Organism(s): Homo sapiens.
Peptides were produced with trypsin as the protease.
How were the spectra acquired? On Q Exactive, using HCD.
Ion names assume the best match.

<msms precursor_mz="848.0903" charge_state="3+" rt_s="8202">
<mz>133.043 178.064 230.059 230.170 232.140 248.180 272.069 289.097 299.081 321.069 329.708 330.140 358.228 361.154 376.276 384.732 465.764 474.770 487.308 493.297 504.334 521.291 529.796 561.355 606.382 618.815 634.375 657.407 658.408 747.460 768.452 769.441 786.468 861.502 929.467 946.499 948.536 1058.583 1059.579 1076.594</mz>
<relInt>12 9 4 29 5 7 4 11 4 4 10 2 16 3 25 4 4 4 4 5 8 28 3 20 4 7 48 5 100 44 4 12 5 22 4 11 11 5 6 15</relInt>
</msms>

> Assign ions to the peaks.
376.276 y1, 504.334 y2, 561.355 y3, 658.408 y4, 329.708 y4++, 786.468 y5, 946.499 y6, 1059.579 y7, 358.228 b1, 521.291 b2, 634.375 b3, 747.460 b4, 861.502 b5, 948.536 b6, 1076.594 b7, 487.308 y2-NH3, 769.441 y5-NH3, 929.467 y6-NH3, 1058.583 b7-H2O, 493.297 a2, 606.382 a3, 289.097 int QC(+57.02), 321.069 int C(+57.02)C(+57.02), 330.140 int NSQ, 361.154 int C(+57.02)SL, 133.043 imm(C(cam)), 230.170 cleaved tag

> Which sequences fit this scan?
{"(+229.16)-QYLINSQC(+57.02)C(+57.02)SLC(+57.02)QPGQK(+229.16)": 0.99}

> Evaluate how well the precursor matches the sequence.
The error is -2.1 ppm relative to the theoretical m/z of 848.0921.

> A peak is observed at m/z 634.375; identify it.
For m/z 634.375, the assignment is b3: the first 3 residues (QYL), charge 1+.

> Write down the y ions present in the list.
y1, y2, y3, y4, y5, y6 and y7.

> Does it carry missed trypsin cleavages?
The peptide contains none.